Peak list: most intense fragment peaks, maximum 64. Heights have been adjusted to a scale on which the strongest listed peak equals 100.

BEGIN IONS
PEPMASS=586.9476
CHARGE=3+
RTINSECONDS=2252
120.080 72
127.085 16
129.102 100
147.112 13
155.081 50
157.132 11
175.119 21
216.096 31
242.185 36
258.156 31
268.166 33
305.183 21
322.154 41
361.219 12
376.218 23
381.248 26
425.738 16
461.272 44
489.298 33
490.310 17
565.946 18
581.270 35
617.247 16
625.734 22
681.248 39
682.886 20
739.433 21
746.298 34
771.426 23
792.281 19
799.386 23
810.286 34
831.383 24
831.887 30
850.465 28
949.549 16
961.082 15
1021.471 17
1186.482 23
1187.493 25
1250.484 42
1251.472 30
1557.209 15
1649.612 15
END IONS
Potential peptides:
1. PGILKPDEVEDEDM[Oxidation]R (0.99)
Modified residues: oxidation on M14; Formula: C73H119N19O29S; Monoisotopic mass: 1757.8142 Da; Error: +3.9 ppm; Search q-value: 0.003; Protein's organism: Caenorhabditis elegans
Peak annotations: 155.081 [b2] | 1250.484 [y10] | 322.154 [y2] | 681.248 [y5] | 581.270 [precursor-NH3+++] | 746.298 [y6-CH4SO] | 810.286 [y6] | 268.166 [b3] | 258.156 [y2-CH4SO] | 831.887 [y14++ 13C] | 850.465 [b8] | 381.248 [b4] | 1187.493 [y10-CH4SO 13C] | 831.383 [y14++] | 1186.482 [y10-CH4SO] | 799.386 [y14-CH4SO++] | 625.734 [y10++] | 175.119 [y1] | 792.281 [y6-H2O] | 127.085 [a2] | 425.738 [b8++] | 617.247 [y5-CH4SO] | 949.549 [b9] | 361.219 [b7++]

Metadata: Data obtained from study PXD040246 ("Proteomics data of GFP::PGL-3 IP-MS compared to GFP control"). Organism(s): Caenorhabditis elegans. Conditions of this sample: material: embryos; treatment: heat stress (26 °C); extract: GFP-Trap immunoprecipitation. Protein cleavage by trypsin. The peptide ions were fragmented by HCD; the mass spectrometer was Orbitrap Exploris 480.